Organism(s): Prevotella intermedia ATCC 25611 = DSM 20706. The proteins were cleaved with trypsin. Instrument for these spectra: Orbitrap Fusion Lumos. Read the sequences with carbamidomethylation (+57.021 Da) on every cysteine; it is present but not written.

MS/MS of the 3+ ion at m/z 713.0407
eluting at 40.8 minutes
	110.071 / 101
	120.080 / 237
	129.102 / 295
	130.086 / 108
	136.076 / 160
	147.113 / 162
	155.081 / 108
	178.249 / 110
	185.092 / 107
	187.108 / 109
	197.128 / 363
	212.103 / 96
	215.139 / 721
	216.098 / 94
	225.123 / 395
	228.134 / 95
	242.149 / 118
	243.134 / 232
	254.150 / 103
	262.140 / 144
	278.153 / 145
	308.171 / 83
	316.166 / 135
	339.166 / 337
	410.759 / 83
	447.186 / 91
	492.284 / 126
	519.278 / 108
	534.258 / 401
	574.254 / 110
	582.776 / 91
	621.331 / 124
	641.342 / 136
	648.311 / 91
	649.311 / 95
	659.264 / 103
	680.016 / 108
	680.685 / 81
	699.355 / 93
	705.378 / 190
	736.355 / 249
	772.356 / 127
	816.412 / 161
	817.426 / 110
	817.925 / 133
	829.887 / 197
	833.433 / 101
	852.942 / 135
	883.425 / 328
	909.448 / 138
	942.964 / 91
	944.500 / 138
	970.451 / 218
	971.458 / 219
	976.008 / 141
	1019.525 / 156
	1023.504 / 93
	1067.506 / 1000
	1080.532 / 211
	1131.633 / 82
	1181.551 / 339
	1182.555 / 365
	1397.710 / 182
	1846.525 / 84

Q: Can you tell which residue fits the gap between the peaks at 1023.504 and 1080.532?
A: The spacing of 57.028 matches glycine (G), whose residue mass is 57.021.

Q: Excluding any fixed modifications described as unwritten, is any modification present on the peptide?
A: Yes. Modification entry: oxidation to kynurenine on W12.

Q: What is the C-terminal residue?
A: It is lysine (K).

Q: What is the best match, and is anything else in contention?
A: VSFVAHVGFLGW[Trp->Kynurenin]QSVKEDK - high

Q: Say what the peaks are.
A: 110.071 -> imm H, 120.080 -> imm F, 129.102 -> y1-H2O, 130.086 -> y1-NH3, 147.113 -> y1, 187.108 -> b2, 262.140 -> y2, 308.171 -> internal VAH, 316.166 -> b3-H2O, 519.278 -> y4, 641.342 -> b6, 680.016 -> y18+++, 699.355 -> y12++, 705.378 -> y6, 816.412 -> y7-NH3, 817.426 -> y14++, 817.925 -> y14++ 13C, 833.433 -> y7, 852.942 -> y15++, 944.500 -> b9, 976.008 -> y17++, 1019.525 -> y18++, 1023.504 -> y8, 1080.532 -> y9, 1397.710 -> y12